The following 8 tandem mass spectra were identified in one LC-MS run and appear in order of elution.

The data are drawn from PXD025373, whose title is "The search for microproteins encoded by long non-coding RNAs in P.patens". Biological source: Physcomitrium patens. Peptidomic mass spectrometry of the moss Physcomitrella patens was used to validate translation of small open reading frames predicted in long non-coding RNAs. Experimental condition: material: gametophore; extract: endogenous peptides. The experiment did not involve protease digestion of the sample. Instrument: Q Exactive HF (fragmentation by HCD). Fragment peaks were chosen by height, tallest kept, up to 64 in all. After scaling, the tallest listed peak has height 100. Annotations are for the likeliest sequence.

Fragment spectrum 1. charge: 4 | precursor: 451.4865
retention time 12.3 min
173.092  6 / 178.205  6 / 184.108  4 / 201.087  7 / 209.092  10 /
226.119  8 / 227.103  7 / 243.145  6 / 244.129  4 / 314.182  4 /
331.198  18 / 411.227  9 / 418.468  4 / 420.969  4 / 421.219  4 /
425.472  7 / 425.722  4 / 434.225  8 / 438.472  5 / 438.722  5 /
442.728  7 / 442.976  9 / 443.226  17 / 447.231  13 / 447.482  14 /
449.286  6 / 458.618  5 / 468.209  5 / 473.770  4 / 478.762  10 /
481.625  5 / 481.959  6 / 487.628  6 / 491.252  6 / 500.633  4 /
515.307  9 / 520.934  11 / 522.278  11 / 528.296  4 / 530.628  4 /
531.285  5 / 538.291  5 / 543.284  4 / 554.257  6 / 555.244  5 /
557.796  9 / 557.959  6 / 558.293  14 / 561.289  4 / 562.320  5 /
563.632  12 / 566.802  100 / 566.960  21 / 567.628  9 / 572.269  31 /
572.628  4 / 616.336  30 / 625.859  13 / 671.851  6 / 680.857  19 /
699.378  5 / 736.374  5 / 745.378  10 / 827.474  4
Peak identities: y4 (434.225) | y5 (562.320) | y6++ (331.198) | y8++ (473.770) | y9++ (538.291) | y10++ (566.802) | y11++ (616.336) | y11+++ (411.227) | y12++ (680.857) | y13++ (745.378) | y14+++ (520.934) | y15+++ (563.632) | b2 (243.145) | b3 (314.182) | b4 (443.226) | b5 (572.269) | y10-H2O++ (557.796) | y10-NH3++ (558.293) | y12-H2O++ (671.851) | y13-H2O++ (736.374) | b2-NH3 (226.119) | b5-H2O (554.257) | b5-NH3 (555.244) | prec-NH3++++ (447.231) | internal AE-CO (173.092) | internal AE (201.087) | prec-NH3++++ isotope (447.482)
Suggested sequence: NKAEEVGEREVKKESA, 0.99
Modifications: none | Formula: C74H127N23O29 | Matched intensity: 62% | Organism: Physcomitrium patens | Order not shown by the fragments: R9-E10, K13-A16

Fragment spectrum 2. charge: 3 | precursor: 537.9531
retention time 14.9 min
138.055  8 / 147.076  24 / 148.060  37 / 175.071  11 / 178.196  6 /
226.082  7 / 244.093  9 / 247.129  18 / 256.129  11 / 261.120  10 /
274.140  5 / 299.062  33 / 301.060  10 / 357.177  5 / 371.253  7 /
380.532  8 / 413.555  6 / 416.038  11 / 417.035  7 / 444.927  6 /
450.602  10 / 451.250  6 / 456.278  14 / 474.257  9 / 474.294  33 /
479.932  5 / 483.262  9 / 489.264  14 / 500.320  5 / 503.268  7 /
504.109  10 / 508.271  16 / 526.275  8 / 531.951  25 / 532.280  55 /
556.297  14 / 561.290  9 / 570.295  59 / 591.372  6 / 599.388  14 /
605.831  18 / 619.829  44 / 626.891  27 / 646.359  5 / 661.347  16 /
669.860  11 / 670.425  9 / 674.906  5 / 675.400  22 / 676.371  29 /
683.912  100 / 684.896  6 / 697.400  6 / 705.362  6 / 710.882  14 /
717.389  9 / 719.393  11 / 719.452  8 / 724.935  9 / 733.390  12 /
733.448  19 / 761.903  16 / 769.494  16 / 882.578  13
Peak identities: y2 (147.076) | y3 (261.120) | y14++ (669.860) | y15++ (719.393) | y15+++ (479.932) | b2 (175.071) | b3 (274.140) | b12++ (570.295) | b13++ (619.829) | b14++ (676.371) | b15++ (733.390) | b16++ (761.903) | y3-NH3 (244.093) | y4-NH3 (357.177) | y14-NH3++ (661.347) | y15-NH3++ (710.882) | b3-H2O (256.129) | b12-H2O++ (561.290) | prec-H2O+++ (531.951) | prec-NH3+++ (532.280)
Suggested sequence: SSVAKKGADASHVLNGA, 0.90
Modifications: none | Formula: C67H114N22O24 | Matched intensity: 38% | Order not shown by the fragments: A4-H12
Probable co-eluting peptide: ATKKAVAVLKGNANVE (3+), giving y1 (148.060) | y2 (247.129) | b5 (500.320) | b6 (599.388) | b7 (670.425) | b8 (769.494) | b9 (882.578)

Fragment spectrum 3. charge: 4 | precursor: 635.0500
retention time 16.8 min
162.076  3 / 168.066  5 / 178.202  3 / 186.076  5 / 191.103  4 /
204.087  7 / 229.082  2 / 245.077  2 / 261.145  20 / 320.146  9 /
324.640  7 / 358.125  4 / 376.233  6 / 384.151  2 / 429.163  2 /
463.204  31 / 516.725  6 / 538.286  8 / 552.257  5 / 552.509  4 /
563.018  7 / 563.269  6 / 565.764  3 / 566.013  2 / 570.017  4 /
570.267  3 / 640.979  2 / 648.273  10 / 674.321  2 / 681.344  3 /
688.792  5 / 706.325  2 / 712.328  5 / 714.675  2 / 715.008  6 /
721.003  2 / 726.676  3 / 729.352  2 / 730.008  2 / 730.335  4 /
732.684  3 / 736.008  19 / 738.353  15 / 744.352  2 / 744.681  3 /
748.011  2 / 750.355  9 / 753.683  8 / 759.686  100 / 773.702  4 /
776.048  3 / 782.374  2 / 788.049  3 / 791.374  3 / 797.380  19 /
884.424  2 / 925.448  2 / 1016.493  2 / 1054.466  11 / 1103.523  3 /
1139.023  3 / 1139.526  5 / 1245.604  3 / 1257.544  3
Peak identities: y2 (261.145) | b2 (229.082) | b3 (358.125) | b4 (429.163) | b9++ (516.725) | b13++ (688.792) | b20+++ (712.328) | b21+++ (736.008) | b22++ (1139.023) | b22+++ (759.686) | b23+++ (797.380) | y10-NH3 (1016.493) | internal DE (245.077) | b22++ isotope (1139.526)
Suggested sequence: [Acetyl]-ADEAKM[Oxidation]RGDAASDKTKQGTDAALE, 0.90
Modifications: acetylation on the N-terminus and oxidation on M6 | Formula: C101H169N31O43S | Matched intensity: 44% | Organism: Physcomitrium patens | Order not shown by the fragments: A1-D2, K5-D9, A10-D13, K14-D20

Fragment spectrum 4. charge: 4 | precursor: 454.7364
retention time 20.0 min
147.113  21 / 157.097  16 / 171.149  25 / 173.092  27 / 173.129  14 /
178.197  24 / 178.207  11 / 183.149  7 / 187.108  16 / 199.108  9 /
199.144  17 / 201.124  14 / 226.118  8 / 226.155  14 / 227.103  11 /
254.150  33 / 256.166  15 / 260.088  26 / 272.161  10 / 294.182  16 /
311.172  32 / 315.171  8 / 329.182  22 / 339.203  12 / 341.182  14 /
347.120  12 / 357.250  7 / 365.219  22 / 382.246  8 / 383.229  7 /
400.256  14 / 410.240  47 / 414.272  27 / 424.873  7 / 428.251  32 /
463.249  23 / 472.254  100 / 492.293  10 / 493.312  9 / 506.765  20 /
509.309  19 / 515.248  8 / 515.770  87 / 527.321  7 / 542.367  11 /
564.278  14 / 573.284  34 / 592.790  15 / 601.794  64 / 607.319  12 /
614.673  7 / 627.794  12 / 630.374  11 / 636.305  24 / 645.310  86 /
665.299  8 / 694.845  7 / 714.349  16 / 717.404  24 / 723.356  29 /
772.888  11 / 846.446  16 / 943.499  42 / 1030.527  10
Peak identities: y1 (147.113) | y2 (294.182) | y3 (365.219) | y4 (493.312) | y5 (630.374) | y6 (717.404) | y7 (846.446) | y8 (943.499) | y8++ (472.254) | y8+++ (315.171) | y9 (1030.527) | y9++ (515.770) | y10++ (573.284) | y11++ (601.794) | y12++ (645.310) | y13++ (694.845) | y14++ (723.356) | y15++ (772.888) | b2 (173.092) | b3 (272.161) | b5 (428.251) | b6 (527.321) | y8-H2O++ (463.249) | y9-H2O++ (506.765) | y10-H2O++ (564.278) | y11-H2O++ (592.790) | y12-H2O++ (636.305) | y14-H2O++ (714.349) | b3-H2O (254.150) | b5-H2O (410.240) | b6-H2O (509.309) | a5 (400.256) | internal VG (157.097) | internal VV-CO (171.149) | internal TV-CO (173.129) | internal VS (187.108) | internal PE-CO (199.108) | internal VV (199.144) | internal TV (201.124) | internal PE (227.103) | internal VVG (256.166) | internal SGD (260.088) | internal SGDS (347.120)
Suggested sequence: ATVVGVSGDSPESHKAFK, 0.99
Modifications: none | Formula: C79H126N22O27 | Matched intensity: 80% | Organism: Physcomitrium patens | Order not shown by the fragments: A1-T2

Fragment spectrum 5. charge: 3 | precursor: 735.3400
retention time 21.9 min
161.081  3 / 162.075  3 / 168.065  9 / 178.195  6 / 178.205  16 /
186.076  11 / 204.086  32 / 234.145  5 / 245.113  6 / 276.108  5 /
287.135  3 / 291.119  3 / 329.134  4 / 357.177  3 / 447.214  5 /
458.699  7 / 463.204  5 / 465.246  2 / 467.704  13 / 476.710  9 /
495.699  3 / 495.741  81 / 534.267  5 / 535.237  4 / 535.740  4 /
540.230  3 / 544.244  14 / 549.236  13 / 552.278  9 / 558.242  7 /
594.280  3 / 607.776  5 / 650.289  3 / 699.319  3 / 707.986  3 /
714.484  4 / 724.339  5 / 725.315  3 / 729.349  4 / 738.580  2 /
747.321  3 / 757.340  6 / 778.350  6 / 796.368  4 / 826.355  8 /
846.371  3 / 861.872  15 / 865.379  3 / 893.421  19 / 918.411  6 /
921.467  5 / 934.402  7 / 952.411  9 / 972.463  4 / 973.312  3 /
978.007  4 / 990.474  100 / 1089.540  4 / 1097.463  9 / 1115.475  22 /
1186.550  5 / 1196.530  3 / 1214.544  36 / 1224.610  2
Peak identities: y2 (234.145) | y8 (796.368) | y9 (893.421) | y9++ (447.214) | y10 (990.474) | y10++ (495.741) | y11 (1089.540) | b9 (778.350) | b10 (865.379) | b11 (952.411) | b11++ (476.710) | b12 (1115.475) | b12++ (558.242) | b13 (1214.544) | b13++ (607.776) | y10-H2O (972.463) | b11-H2O (934.402) | b11-H2O++ (467.704) | b12-H2O (1097.463) | b12-H2O++ (549.236) | b13-H2O (1196.530) | b16-H2O++ (724.339) | a13 (1186.550)
Suggested sequence: PGEHGSGGVSSYVPPGTSSTESK, 0.90
Modifications: none | Formula: C92H142N26O37 | Matched intensity: 61% | Organism: Physcomitrium patens | Order not shown by the fragments: P1-V9, G16-E21, S22-K23

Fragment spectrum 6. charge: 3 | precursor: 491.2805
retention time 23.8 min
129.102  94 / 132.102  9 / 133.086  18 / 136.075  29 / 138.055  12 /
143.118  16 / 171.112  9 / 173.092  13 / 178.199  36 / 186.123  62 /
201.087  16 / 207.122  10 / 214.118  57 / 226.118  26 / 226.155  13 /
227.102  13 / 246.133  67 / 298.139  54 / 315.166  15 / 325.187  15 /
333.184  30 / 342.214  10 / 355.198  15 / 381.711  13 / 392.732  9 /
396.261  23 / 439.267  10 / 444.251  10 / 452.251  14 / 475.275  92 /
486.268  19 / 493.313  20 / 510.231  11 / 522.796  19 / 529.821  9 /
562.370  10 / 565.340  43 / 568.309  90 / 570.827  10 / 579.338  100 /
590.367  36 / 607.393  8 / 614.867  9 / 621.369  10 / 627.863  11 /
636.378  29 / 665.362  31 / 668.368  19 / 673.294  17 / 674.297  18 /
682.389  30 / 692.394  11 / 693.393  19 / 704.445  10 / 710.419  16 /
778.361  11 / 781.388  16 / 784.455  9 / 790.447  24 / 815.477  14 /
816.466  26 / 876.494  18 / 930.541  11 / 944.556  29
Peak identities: y3 (315.166) | y7 (710.419) | b2 (214.118) | b3 (342.214) | b4 (439.267) | b5 (568.309) | b6 (665.362) | b6++ (333.184) | b7++ (381.711) | b10++ (522.796) | b11++ (579.338) | b12++ (627.863) | y2-NH3 (201.087) | y3-NH3 (298.139) | y7-NH3 (693.393) | y8-NH3 (790.447) | y9-NH3++ (444.251) | b3-NH3 (325.187) | b11-NH3++ (570.827) | a2 (186.123) | internal KPE (355.198) | internal PKGL (396.261) | internal KPEP (452.251) | internal PPKGL (493.313) | internal PPPKGL (590.367) | internal PKGLPQ (621.369)
Suggested sequence: NVKPEPPPKGLPQA, 0.99
Modifications: none | Formula: C67H110N18O19 | Matched intensity: 46% | Organism: Physcomitrium patens | Order not shown by the fragments: N1-V2, P8-G10, Q13-A14

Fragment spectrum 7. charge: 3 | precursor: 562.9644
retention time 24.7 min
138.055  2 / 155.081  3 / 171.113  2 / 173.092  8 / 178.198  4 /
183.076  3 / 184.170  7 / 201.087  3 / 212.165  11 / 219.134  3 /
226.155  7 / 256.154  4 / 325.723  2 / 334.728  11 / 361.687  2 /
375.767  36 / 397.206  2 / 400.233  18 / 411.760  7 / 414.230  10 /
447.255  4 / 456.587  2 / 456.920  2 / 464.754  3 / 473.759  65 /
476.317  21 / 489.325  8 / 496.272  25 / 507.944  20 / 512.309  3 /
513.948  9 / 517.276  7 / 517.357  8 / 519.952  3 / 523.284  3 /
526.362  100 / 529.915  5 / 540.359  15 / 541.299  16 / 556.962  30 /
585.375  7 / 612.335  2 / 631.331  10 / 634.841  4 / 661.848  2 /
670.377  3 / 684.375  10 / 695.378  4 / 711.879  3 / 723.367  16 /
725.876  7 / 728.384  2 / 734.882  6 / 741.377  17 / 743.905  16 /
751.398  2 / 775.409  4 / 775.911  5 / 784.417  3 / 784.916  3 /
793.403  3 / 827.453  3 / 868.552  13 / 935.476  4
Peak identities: y2 (219.134) | y8++ (473.759) | y11++ (631.331) | y12++ (695.378) | y13++ (743.905) | y13+++ (496.272) | y14+++ (519.952) | b2 (201.087) | b7 (741.377) | b13++ (734.882) | b14++ (784.417) | y8-H2O++ (464.754) | b2-H2O (183.076) | b7-H2O (723.367) | b11-H2O++ (661.848) | b13-H2O++ (725.876) | b14-H2O++ (775.409) | a2 (173.092) | prec-H2O+++ (556.962) | internal PKSID (541.299) | b14-H2O++ isotope (775.911) | b14++ isotope (784.916)
Suggested sequence: EAPKSIDWREKGAVT, 0.90
Modifications: none | Formula: C74H119N21O24 | Matched intensity: 39% | Organism: Physcomitrium patens | Order not shown by the fragments: S5-D7, W8-A13

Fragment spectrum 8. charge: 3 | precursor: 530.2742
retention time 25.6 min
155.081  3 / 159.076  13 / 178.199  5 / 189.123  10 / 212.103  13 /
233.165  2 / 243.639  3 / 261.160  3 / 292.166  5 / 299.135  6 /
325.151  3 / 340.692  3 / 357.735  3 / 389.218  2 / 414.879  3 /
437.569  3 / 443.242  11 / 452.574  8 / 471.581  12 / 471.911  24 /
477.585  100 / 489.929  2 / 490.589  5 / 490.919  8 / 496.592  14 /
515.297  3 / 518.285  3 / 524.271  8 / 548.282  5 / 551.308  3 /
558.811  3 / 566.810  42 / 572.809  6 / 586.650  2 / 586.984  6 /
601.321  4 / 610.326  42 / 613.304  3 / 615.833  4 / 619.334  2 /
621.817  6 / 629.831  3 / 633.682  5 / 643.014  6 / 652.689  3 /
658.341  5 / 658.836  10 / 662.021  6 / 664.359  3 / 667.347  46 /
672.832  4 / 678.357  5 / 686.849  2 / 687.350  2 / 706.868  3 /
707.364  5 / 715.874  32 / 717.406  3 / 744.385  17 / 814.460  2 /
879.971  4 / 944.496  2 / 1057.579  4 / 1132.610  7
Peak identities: y2 (189.123) | y10++ (518.285) | y11 (1132.610) | y11++ (566.810) | y12++ (610.326) | y13++ (667.347) | y14++ (715.874) | y14+++ (477.585) | y15++ (744.385) | y15+++ (496.592) | b2 (159.076) | y12-H2O++ (601.321) | y13-H2O++ (658.341) | y13-NH3++ (658.836) | y14-H2O++ (706.868) | y14-NH3++ (707.364) | prec-H2O+++ (524.271) | internal GP (155.081) | internal PN (212.103) | internal FL-CO (233.165) | internal FL (261.160) | internal PNS (299.135)
Suggested sequence: TGPNSPSARAGKEFLG, 0.90
Modifications: none | Formula: C68H109N21O23 | Matched intensity: 66% | Organism: Physcomitrium patens | Order not shown by the fragments: S7-F14, L15-G16